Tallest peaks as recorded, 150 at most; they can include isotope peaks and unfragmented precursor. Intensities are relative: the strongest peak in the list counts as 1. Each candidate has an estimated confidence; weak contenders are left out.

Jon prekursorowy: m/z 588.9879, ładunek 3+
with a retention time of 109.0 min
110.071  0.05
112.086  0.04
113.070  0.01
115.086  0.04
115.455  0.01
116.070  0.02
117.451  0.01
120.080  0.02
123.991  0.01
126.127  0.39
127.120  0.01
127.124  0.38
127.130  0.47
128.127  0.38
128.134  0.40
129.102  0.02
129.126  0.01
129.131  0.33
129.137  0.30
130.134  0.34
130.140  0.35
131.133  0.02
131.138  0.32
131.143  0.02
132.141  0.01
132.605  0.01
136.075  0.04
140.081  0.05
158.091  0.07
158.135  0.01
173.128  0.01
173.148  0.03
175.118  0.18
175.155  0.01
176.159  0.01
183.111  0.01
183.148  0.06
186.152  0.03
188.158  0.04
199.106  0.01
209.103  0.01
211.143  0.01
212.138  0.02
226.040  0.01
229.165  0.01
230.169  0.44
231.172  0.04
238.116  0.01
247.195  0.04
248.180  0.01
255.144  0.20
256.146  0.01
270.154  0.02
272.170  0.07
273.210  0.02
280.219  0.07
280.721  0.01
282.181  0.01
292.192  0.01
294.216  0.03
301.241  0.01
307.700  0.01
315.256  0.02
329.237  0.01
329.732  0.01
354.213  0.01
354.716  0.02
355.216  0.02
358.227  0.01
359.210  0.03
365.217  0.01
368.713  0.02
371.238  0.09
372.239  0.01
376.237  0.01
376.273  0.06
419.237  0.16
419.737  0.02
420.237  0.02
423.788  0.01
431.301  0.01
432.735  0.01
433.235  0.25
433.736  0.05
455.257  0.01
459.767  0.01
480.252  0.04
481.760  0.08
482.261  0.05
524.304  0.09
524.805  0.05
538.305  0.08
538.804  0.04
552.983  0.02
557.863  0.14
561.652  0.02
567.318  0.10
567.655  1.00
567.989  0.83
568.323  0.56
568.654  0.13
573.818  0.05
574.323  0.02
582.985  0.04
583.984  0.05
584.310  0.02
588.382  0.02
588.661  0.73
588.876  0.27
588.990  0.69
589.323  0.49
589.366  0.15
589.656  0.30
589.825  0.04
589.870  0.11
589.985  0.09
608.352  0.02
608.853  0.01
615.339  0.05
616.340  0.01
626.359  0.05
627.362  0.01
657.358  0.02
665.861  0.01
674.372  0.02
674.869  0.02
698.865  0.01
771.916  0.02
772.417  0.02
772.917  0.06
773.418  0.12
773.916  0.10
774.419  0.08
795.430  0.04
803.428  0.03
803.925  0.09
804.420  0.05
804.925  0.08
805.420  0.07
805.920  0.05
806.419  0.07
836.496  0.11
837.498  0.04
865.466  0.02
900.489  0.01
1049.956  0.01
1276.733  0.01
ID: (tmt)-K(tmt)C(mmts)EPIAM(ox)TVPR
Certainty: very strong
Modifications: a TMT 6/10/11-plex tag on the N-terminus, a TMT 6/10/11-plex tag on K1, methylthio (MMTS) blocking on C2 and oxidation on M7 | Chemical formula: C70[13C]8H135N17[15N]2O20S3 | Mass error: -4.7 ppm | Intensity explained: 71% | Backbone bonds with an ion: 9 of 10 | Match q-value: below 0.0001 | Neutral mass: 1763.942 Da
Ions assigned:
  567.66 p-CH4SO+++
  567.99 p-CH4SO+++ M+1
  588.99 p+++
  568.32 p-CH4SO+++ M+2
  589.32 p+++ M+1
  127.13 tag reporter
  230.17 whole tag
  128.13 tag reporter
  126.13 tag reporter
  128.13 tag reporter
  127.12 tag reporter
  130.14 tag reporter
  130.13 tag reporter
  129.13 tag reporter
  131.14 tag reporter
  129.14 tag reporter
  589.66 p+++ M+2
  433.24 b3++
  255.14 y2-NH3+
  175.12 y1+
  568.65 p-CH4SO+++ M+3
  836.50 y8-CH4SO+
  371.24 y3+
  589.99 p+++ M+3
  481.76 b4++
  538.31 b5++
  272.17 y2+
  158.09 y1-NH3+
  482.26 b4++ M+1
  573.82 b6++
  626.36 y6-CH4SO+
  433.74 b3++ M+1
  231.17 whole tag M+1
  112.09 imm R-NH3
  582.99 p-H2O+++
  538.80 b5++ M+1
  837.50 y8-CH4SO+ M+1
  294.22 b1++
  803.43 y7+
  865.47 b3+
  574.32 b6++ M+1
  131.14 tag reporter
  368.71 b2++
  131.13 tag reporter
  627.36 y6-CH4SO+ M+1
  900.49 y8+
  455.26 y4-NH3+
  354.21 y3-NH3+
  282.18 int. PIA
  127.12 tag reporter
  129.13 tag reporter
  132.14 tag reporter M+1
  372.24 y3+ M+1
  256.15 y2-NH3+ M+1

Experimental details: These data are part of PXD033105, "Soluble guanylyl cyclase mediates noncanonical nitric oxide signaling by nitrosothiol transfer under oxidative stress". The study's record names Mus musculus and Rattus norvegicus. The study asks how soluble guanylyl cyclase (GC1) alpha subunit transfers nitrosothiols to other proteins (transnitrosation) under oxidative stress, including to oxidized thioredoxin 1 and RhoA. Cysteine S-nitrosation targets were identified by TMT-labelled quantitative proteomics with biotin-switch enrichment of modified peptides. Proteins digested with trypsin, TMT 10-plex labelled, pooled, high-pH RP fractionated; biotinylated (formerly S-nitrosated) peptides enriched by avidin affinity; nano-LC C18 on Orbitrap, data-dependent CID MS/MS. Enzyme used for proteolysis: trypsin. Instrument = Q Exactive HF.